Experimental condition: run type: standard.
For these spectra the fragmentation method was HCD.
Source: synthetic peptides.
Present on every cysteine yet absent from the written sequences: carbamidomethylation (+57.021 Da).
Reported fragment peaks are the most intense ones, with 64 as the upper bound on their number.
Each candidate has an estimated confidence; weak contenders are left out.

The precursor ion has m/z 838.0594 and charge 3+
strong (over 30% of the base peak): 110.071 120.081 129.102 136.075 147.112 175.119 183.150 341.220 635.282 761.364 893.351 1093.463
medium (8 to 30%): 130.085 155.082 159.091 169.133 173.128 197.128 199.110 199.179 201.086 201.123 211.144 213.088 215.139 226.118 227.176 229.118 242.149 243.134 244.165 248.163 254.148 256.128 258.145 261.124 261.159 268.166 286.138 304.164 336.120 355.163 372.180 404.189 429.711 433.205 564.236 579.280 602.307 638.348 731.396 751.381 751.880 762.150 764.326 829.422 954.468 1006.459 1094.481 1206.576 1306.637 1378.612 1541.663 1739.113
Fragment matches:
- y1+, 175.119
- y2+, 304.164
- y3+, 433.205
- y4+, 564.236
- y5+, 635.282
- y6+, 764.326
- y7+, 893.351
- y8+, 1006.459
- y9+, 1093.463
- y10+, 1206.576
- y12+, 1378.612
- y13+, 1541.663
- b7+, 761.364
- b8++, 429.711
- b3-H2O+, 256.128
- b7-H2O++, 372.180
- b9-NH3+, 954.468
- GDL internal, 286.138
- YGD internal, 336.120
- immonium Y, 136.075
Shortlist:
1) SSVMKNNPLYGDLSLEEAMEER [99%]
Modified residues: none
Formula: C105H170N28O39S2
Theoretical neutral mass: 2511.1621 Da